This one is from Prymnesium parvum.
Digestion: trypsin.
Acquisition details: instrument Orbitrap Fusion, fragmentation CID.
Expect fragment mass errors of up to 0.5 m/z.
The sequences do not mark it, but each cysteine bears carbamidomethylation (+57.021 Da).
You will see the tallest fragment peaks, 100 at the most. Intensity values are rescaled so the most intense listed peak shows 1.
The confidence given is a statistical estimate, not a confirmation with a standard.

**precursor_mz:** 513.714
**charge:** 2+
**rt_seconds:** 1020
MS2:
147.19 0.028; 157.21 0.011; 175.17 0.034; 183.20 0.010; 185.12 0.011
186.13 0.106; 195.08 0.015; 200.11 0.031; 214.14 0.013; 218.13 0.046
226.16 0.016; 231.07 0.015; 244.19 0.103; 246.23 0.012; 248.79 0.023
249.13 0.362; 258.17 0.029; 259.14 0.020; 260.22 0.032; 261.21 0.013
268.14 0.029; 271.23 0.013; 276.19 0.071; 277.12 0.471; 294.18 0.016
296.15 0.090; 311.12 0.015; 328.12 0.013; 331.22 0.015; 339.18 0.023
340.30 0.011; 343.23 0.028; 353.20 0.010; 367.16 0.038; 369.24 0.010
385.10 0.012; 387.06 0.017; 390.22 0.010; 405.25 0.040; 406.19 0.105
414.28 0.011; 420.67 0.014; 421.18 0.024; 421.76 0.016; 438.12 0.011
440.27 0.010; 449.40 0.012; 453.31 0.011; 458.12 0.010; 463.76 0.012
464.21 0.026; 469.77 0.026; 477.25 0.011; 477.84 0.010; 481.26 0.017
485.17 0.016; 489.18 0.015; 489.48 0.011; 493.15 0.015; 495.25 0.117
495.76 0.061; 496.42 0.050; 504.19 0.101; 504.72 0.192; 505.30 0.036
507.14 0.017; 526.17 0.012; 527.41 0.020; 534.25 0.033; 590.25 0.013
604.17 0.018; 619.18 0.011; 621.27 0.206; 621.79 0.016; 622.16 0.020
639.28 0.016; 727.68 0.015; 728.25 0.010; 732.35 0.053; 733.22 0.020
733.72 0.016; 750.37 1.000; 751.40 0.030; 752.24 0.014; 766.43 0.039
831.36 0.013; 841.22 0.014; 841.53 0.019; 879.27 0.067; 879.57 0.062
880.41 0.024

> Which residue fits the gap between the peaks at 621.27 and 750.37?
Observed 129.10, residue mass 129.04, matched to glutamate (E).

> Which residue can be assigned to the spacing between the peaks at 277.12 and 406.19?
It works out to 129.07, which fits glutamate (E) (residue mass 129.04).

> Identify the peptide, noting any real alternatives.
FEESEEEK
How sure: confident, 99%

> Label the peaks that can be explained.
750.37 -> y(6)+, 277.12 -> b(2)+, 249.13 -> a(2)+, 621.27 -> y(5)+, 504.72 -> precursor-H2O++, 406.19 -> b(3)+, 276.19 -> y(2)+, 732.35 -> y(6)-H2O+, 405.25 -> y(3)+, 534.25 -> y(4)+, 258.17 -> y(2)-H2O+, 147.19 -> y(1)+

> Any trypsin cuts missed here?
It has none.

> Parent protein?
Histidine kinase/HSP90-like ATPase domain-containing protein (AB1Y20_015414, A0AB34JXP1), residues 659 to 666 (other genes whose proteins hold it: 5).

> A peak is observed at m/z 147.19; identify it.
m/z 147.19, ion y(1)+, the last residue (K), charge 1+.